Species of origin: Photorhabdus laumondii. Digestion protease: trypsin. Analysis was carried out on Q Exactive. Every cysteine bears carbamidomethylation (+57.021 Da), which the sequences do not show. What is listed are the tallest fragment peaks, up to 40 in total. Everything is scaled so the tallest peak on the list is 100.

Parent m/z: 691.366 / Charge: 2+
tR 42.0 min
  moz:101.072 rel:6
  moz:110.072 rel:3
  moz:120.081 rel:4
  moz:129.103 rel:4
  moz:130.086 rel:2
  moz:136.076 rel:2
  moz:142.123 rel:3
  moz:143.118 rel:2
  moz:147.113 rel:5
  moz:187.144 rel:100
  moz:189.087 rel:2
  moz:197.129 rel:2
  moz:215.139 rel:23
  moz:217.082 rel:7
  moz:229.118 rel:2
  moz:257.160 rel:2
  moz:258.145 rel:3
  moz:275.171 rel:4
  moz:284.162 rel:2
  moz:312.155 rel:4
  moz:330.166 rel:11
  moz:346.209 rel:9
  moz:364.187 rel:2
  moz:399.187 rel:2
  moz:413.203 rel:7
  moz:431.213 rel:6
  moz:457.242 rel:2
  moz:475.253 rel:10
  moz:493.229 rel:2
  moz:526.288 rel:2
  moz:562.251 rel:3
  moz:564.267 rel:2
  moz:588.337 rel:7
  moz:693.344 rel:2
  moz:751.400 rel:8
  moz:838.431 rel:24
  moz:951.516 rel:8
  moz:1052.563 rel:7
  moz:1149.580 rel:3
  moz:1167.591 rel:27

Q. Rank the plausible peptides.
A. TIDTLSYIEAQK
Match confidence: 99%

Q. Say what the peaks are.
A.
m/z 147.113: y1
m/z 275.171: y2
m/z 346.209: y3
m/z 475.253: y4
m/z 588.337: y5
m/z 751.400: y6
m/z 838.431: y7
m/z 951.516: y8
m/z 1052.563: y9
m/z 1167.591: y10
m/z 215.139: b2
m/z 330.166: b3
m/z 431.213: b4
m/z 129.103: y1-H2O
m/z 130.086: y1-NH3
m/z 257.160: y2-H2O
m/z 258.145: y2-NH3
m/z 457.242: y4-H2O
m/z 1149.580: y10-H2O
m/z 197.129: b2-H2O
m/z 312.155: b3-H2O
m/z 413.203: b4-H2O
m/z 526.288: b5-H2O
m/z 187.144: a2
m/z 189.087: int. DT-CO
m/z 217.082: int. DT
m/z 229.118: int. ID
m/z 364.187: int. LSY
m/z 493.229: int. SYIE
m/z 101.072: immonium Q
m/z 136.076: immonium Y

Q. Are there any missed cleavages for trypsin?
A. It has none.

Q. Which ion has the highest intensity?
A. The ion a2 accounts for m/z 187.144: the first 2 residues (TI), charge 1+, minus CO.

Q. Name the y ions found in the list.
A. y1, y2, y3, y4, y5, y6, y7, y8, y9 and y10.